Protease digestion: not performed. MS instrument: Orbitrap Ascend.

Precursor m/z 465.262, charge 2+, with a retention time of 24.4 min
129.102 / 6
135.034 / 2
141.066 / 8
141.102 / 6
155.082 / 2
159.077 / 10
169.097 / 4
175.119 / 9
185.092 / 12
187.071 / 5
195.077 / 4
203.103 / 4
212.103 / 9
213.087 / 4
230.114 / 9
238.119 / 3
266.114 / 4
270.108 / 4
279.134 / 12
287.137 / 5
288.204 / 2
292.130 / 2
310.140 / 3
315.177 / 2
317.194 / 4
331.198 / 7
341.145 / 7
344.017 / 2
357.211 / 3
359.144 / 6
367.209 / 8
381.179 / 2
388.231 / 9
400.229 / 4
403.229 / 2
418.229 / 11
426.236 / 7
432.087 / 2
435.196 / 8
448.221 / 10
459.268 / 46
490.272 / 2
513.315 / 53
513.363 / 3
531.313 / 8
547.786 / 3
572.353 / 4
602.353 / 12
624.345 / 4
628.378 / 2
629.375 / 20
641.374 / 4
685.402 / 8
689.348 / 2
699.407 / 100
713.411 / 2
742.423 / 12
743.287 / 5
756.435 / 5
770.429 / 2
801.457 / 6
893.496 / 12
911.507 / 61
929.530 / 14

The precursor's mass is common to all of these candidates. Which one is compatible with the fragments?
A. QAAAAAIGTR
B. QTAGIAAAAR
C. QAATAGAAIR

Option B: QTAGIAAAAR. Ion types: b and y; matched: 2 for A, 8 for B and 3 for C.

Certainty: almost certain, 99%
Peaks accounted for: 459.268 -> y5, 629.375 -> y7, 388.231 -> y4, 230.114 -> b2, 212.103 -> b2-H2O, 175.119 -> y1, 341.145 -> b4-NH3, 801.457 -> y9, 213.087 -> b2-NH3, 317.194 -> y3, 572.353 -> y6